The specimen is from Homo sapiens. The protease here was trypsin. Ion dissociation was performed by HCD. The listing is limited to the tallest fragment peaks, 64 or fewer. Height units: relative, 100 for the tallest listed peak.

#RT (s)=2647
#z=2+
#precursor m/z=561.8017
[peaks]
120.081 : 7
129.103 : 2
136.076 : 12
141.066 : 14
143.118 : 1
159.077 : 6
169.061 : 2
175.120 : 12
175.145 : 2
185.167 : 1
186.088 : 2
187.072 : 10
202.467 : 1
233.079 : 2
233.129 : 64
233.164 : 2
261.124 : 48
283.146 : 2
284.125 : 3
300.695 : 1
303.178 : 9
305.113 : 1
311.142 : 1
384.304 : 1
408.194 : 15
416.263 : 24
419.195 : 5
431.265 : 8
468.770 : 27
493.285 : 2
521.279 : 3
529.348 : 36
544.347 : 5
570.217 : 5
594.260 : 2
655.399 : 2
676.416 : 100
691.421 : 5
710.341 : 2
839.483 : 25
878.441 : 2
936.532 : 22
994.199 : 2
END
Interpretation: AN(+0.98)PYFILQR
Estimated probability: 0.99
Other possibilities: none
Modified residues: deamidation on N2 | Molecular formula: C53H79N13O14 | Calculated mass: 1121.5869 Da | Precursor mass error: +1.7 ppm | Intensity explained: 87% | Bonds covered: 7 of 8 | Taxon: Homo sapiens | Residues whose order the peaks leave open: A1-N2
Ions assigned: 175.120 y1+ | 303.178 y2+ | 416.263 y3+ | 529.348 y4+ | 676.416 y5+ | 839.483 y6+ | 936.532 y7+ | 468.770 y7++ | 187.072 b2+ | 284.125 b3+ | 594.260 b5+ | 169.061 b2-H2O+ | 159.077 a2+ | 233.129 PY-CO internal | 261.124 PY internal | 283.146 YF-CO internal | 311.142 YF internal | 408.194 PYF internal | 521.279 PYFI internal | 120.081 imm. F | 136.076 imm. Y